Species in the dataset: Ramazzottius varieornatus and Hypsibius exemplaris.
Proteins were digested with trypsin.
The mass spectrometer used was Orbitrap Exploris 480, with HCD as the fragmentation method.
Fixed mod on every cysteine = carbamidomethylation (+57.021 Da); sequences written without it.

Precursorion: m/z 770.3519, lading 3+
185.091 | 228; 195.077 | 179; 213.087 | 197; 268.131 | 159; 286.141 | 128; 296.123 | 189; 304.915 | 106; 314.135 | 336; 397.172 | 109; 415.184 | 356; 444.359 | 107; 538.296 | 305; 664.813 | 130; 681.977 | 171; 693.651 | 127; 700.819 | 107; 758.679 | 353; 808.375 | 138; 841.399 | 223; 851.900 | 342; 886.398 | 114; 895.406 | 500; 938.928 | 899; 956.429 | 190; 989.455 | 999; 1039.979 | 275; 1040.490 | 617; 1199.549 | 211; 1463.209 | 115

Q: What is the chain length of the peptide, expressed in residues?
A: The peptide has 21 residues.

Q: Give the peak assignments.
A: b2-H2O 213.087; b3-H2O 314.135; b4-H2O 415.184; y4 538.296; y19+++ 693.651; y14++ 808.375; y7 841.399; y15++ 851.900; y16-H2O++ 886.398; y16++ 895.406; y17++ 938.928; y8 956.429; y18++ 989.455; y19++ 1039.979; y10 1199.549

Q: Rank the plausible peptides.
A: (ac)-STTTSSSSSNKDKDSTDTYVR (0.99)